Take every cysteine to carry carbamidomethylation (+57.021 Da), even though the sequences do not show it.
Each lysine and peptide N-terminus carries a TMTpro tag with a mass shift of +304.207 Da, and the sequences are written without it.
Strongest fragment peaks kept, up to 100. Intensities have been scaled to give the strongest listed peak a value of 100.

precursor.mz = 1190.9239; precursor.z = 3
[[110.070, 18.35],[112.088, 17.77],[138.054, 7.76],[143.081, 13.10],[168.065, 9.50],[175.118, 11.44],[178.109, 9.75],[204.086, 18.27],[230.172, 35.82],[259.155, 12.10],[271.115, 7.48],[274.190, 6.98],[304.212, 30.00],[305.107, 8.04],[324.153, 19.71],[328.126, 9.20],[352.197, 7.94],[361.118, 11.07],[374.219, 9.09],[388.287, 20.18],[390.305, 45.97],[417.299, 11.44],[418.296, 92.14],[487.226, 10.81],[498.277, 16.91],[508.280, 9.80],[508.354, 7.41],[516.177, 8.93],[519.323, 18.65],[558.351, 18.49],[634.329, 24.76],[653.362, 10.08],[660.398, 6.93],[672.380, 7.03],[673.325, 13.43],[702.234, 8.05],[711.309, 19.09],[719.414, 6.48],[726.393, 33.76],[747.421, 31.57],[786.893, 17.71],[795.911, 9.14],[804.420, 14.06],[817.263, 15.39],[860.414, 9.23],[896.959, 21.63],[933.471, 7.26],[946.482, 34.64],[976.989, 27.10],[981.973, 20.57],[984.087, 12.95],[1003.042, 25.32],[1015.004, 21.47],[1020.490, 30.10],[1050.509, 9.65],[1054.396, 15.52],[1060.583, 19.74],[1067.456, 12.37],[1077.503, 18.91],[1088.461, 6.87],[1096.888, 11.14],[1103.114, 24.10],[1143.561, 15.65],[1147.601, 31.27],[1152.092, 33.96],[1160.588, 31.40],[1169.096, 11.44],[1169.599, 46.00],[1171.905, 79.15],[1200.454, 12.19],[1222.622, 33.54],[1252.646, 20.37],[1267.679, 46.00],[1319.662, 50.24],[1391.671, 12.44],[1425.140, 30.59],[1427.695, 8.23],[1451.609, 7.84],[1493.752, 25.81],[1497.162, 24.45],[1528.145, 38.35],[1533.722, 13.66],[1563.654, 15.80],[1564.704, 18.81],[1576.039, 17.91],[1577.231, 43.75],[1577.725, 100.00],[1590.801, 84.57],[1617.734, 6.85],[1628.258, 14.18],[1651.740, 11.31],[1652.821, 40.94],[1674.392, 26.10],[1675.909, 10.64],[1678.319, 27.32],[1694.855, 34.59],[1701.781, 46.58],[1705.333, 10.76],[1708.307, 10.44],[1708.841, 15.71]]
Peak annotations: 175.118 = y1 +R, 274.190 = y2 +V, 498.277 = y4 +HS, 726.393 = y6 +VE, 946.482 = y8 +GY, 1267.679 = y11 +IAH, 634.329 = y11(2+), 1493.752 = y13 +PE, 1590.801 = y14 +P, 795.911 = y14(2+), 1060.583 = y16(2+) +PK, 1169.096 = y18(2+) +GC, 1319.662 = y21(2+) +ADD, 1577.231 = y25(2+), 418.296 = b1 +L, 804.420 = b4 +PEC, 933.471 = b5 +E, 1451.609 = b10, 786.893 = y14-H2O(2+), 1003.042 = y15-H2O(2+), 1160.588 = y18-NH3(2+), 981.973 = b12-H2O(2+), 1143.561 = b15-H2O(2+), 390.305 = a1, 324.153 = int PPE, 361.118 = int CEA, 508.280 = int PPEIA, 516.177 = int PECE, 110.070 = immonium H, 112.088 = immonium R-NH3, 1577.725 = y25(2+) M+1
First choice: LPECEADDGCPKPPEIAHGYVEHSVR (0.99)
Modifications: only the fixed ones
Molecular formula: C142[13C]14H242N38[15N]4O49S2
Matched intensity: 41%
Bond coverage: 13 of 25
From protein: Haptoglobin (HP, P00738)
Protein's organism: Homo sapiens
Neutral mass: 3569.750 Da
Order not fixed by the main ion series: P2-C4, A6-D8, G9-C10, P11-K12, P14-E15, I16-H18, G19-Y20, V21-E22, H23-S24

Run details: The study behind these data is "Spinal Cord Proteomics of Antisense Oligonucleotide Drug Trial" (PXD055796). In terms of species, the sample is from Homo sapiens. Recorded for this sample: run type: fraction series; material: spinal cord tissue; extract: high-pH reversed-phase peptide fraction; fraction: 56. For digestion, trypsin was used. How were the spectra acquired? On Orbitrap Astral, using HCD.